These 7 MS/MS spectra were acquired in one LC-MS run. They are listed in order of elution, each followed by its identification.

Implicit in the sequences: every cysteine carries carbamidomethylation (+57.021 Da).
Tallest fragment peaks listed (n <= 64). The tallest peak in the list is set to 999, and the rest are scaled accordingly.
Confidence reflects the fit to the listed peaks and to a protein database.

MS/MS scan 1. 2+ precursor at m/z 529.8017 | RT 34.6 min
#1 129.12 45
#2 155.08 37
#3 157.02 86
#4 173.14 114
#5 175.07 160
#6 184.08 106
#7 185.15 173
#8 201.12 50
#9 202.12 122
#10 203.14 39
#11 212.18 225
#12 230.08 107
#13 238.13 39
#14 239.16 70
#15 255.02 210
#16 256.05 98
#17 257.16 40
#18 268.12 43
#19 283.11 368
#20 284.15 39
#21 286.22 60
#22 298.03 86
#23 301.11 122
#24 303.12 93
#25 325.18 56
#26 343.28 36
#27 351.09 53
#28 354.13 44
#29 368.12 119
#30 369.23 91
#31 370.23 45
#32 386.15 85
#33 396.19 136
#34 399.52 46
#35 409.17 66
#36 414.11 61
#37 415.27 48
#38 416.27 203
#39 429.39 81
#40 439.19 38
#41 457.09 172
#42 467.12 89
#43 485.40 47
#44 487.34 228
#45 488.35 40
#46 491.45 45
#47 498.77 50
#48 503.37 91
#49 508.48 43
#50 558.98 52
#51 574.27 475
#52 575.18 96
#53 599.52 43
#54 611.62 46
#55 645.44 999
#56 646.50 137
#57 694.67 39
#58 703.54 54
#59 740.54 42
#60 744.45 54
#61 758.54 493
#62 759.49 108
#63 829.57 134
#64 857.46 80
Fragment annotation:
y6 645.44
y7 758.54
y5 574.27
b4-H2O 283.11
y4 487.34
b3-H2O 212.18
y3 416.27
y1 175.07
y6 M+1 646.50
b5-H2O 396.19
y8 829.57
a3 202.12
b4 301.11
y7 M+1 759.49
b3 230.08
y5 M+1 575.18
y2 303.12
b6-H2O 467.12
y1-H2O 157.02
b5 414.11
y2-NH3 286.22
b2 129.12
y7-H2O 740.54
y4 M+1 488.35
Rank 1: AGTALASAIQR (confidence 0.99)
Mods: none; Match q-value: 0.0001

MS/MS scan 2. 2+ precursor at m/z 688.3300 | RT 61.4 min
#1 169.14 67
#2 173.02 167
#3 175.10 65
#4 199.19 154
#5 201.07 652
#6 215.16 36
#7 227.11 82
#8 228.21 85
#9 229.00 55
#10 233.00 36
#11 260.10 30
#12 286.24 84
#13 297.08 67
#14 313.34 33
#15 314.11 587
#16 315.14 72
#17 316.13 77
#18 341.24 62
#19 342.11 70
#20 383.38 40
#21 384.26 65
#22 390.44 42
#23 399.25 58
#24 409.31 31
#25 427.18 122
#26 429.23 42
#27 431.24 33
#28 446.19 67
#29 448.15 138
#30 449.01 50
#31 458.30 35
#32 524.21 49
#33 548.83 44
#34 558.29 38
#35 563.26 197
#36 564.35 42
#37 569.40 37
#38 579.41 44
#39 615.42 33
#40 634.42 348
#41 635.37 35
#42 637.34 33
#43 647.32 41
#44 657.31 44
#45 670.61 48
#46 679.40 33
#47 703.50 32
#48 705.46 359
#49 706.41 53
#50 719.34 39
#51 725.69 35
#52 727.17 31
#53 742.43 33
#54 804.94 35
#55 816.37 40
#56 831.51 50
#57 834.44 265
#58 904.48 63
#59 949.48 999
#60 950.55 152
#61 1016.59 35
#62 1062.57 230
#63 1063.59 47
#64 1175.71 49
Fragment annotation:
y8 949.48
b2 201.07
b3 314.11
y6 705.46
y5 634.42
y7 834.44
y9 1062.57
y4 563.26
a2 173.02
y8 M+1 950.55
y3 448.15
b4 427.18
a3 286.24
y1 175.10
a4 399.25
y6 M+1 706.41
y3 M+1 449.01
y10 1175.71
b5-H2O 524.21
y9 M+1 1063.59
y4 M+1 564.35
y7-H2O 816.37
y5 M+1 635.37
y3-NH3 431.24
b7 742.43
b4-H2O 409.31
Rank 1: AELIDEAADCLR (confidence 0.99)
Mods: only the fixed ones; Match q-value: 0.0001

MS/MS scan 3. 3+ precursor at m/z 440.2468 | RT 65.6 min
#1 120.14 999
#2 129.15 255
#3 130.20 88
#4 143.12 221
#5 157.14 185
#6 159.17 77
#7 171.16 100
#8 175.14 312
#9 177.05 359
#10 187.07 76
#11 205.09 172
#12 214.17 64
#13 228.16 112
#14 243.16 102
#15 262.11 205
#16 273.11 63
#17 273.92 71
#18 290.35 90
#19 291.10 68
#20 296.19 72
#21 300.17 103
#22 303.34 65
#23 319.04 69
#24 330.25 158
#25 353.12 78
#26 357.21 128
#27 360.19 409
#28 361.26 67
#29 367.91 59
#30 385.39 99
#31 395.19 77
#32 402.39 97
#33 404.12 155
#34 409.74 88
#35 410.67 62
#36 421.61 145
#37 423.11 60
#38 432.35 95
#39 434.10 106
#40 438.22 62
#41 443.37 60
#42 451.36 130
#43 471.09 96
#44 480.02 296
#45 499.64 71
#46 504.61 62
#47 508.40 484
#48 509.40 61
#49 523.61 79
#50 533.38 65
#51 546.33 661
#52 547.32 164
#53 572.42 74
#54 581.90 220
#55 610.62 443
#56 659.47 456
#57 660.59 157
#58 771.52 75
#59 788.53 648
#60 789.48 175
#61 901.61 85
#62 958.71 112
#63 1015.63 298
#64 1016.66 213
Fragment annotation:
F immonium 120.14
y4 546.33
y6 788.53
y9²⁺ 508.40
y5 659.47
y11²⁺ 610.62
y3 360.19
y1 175.14
y9 1015.63
y8²⁺ 480.02
a2 129.15
y10²⁺ 581.90
b2 157.14
y6 M+1 789.48
y4 M+1 547.32
y5²⁺ 330.25
y5 M+1 660.59
y7²⁺ 451.36
y8 958.71
y7 901.61
W immonium 159.17
y6-NH3 771.52
y4²⁺ 273.92
b4 361.26
y2 303.34
Rank 1: VGFGGLELWGKR (confidence 0.99)
Mods: none; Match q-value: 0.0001

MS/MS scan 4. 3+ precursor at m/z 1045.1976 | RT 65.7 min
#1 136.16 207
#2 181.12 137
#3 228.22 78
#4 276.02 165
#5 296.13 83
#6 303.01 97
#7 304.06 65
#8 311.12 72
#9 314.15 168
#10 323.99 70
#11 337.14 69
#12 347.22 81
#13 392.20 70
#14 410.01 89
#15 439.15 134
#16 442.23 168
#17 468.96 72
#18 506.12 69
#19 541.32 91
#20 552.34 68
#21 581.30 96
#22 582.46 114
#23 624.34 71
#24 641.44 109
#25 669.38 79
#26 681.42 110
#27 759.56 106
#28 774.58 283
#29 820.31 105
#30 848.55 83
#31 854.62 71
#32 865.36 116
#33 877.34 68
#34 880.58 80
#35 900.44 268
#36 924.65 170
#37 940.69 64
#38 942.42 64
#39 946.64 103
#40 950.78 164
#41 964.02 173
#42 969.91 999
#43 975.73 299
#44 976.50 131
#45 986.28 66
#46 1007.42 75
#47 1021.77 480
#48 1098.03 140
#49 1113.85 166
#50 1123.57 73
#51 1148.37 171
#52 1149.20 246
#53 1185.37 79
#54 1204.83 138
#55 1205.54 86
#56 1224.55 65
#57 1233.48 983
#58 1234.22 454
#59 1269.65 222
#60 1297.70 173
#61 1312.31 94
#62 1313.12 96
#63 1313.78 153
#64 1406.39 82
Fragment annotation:
y31³⁺ 969.91
y27²⁺ 1233.48
y22²⁺ 1021.77
y7 774.58
y19²⁺ 900.44
y25²⁺ 1149.20
y24²⁺ 1113.85
y20²⁺ 950.78
y28³⁺ 865.36
b13²⁺ 582.46
y22³⁺ 681.42
b9-NH3 820.31
y2 303.01
b6 541.32
a10 880.58
b7 669.38
b3 228.22
y6²⁺ 337.14
y10²⁺ 552.34
y21²⁺ 986.28
Rank 1: GGLPSEQPAAAIAATPGEGGAGLGVDDTAAIDRK (confidence 0.90)
Mods: none; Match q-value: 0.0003

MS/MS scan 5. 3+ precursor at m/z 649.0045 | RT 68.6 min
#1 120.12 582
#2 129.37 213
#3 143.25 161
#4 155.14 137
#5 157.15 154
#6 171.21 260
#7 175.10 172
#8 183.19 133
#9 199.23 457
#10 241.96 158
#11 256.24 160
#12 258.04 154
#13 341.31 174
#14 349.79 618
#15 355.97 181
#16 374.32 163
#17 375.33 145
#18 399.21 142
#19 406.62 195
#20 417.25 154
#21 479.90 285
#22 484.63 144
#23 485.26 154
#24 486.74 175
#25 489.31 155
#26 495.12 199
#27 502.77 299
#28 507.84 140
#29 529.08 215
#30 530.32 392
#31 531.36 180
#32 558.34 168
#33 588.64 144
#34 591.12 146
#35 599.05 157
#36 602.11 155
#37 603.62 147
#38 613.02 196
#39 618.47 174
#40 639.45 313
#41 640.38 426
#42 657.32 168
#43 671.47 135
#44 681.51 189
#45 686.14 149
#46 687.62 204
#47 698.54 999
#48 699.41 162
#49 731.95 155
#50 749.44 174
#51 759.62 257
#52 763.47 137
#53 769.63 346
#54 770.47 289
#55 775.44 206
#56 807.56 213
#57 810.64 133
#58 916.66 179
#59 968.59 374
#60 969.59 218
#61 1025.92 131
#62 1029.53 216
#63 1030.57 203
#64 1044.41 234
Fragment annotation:
y6 698.54
y6²⁺ 349.79
F immonium 120.12
b2 199.23
y4 530.32
y7 769.63
b11²⁺ 479.90
a2 or b4²⁺ 171.21
b12 1029.53
y4 M+1 531.36
y8 916.66
b4 341.31
y1 175.10
b6 or y11²⁺ 558.34
y6 M+1 699.41
y1-H2O 157.15
y3 417.25
Rank 1: VVAACGNGTAGAFAPALLER (confidence 0.99)
Mods: only the fixed ones; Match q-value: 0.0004

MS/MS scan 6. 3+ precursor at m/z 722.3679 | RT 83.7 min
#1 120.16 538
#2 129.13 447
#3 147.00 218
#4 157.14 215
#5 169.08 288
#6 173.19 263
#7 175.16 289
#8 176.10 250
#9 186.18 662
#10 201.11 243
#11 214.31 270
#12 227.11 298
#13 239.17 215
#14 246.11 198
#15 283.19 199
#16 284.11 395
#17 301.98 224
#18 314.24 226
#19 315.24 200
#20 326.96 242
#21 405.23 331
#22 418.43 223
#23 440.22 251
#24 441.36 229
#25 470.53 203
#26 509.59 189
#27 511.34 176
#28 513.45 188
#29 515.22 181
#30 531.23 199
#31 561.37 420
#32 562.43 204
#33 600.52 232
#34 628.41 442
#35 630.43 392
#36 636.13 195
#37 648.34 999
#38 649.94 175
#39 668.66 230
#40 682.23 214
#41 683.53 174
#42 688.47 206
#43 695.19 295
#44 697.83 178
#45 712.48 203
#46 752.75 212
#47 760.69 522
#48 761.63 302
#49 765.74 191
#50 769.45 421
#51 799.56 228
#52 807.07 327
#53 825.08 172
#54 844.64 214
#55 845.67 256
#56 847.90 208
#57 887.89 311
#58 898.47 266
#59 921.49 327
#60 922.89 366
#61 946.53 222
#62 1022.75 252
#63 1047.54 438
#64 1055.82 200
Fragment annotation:
y8 648.34
a2 or y2-H2O 186.18
F immonium 120.16
y1-H2O 129.13
b6 628.41
y16²⁺ 769.45
y7 561.37
y8-H2O 630.43
y5 405.23
y10 921.49
b2 214.31
y7 M+1 562.43
y13²⁺ 636.13
b5 515.22
Rank 1: NVTAEIPLGTFTCISGVSGGGK (confidence 0.99)
Mods: only the fixed ones; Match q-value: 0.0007

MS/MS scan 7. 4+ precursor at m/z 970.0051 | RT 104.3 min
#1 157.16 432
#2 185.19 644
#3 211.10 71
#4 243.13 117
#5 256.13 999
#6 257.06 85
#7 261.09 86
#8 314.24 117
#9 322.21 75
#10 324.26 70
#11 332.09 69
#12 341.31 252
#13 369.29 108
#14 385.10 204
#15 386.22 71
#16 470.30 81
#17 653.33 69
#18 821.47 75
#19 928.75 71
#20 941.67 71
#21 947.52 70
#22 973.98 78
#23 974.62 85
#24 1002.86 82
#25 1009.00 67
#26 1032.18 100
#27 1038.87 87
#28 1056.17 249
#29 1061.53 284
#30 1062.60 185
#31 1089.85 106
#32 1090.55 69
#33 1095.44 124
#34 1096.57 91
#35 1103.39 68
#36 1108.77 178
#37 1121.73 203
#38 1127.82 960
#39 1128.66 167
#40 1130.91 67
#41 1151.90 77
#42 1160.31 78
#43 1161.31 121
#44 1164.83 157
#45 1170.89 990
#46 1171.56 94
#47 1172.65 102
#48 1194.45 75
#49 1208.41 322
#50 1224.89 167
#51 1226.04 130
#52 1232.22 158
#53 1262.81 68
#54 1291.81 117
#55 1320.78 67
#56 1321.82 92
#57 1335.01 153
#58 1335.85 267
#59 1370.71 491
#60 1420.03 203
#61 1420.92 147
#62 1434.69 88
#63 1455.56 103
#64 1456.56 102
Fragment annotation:
b3 256.13
b2 185.19
a2 157.16
y36³⁺ 1208.41
y10 1061.53
b28-H2O²⁺ or b16-H2O 1335.85
a4 341.31
y4-H2O 385.10
y27²⁺ 1420.03
y10 M+1 1062.60
y25²⁺ 1335.01
y2-H2O 243.13
y3-H2O 314.24
b4 369.29
y28²⁺ 1455.56
y11-NH3 1172.65
y30³⁺ 1032.18
y11-H2O 1171.56
y2 261.09
a5 470.30
y22²⁺ 1194.45
y15²⁺ 821.47
y17²⁺ 928.75
y9-NH3 947.52
y23²⁺ 1262.81
y12 1320.78
Rank 1: IAALEGGTAALAVASGHAAEFLTLHALMQPGDEFIAANK (confidence 0.90)
Mods: none; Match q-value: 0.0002

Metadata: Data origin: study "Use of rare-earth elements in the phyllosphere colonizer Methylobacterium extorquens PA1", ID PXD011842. Organism of origin: Methylorubrum extorquens PA1. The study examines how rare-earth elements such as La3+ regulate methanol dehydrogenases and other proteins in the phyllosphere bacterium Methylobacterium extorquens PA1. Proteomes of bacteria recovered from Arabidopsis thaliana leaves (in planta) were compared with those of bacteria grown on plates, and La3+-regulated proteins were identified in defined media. Digestion protease: trypsin. For these measurements the instrument was Orbitrap Fusion and fragmentation was done by HCD. Fragments were measured at unit resolution, so match them within 0.5 m/z.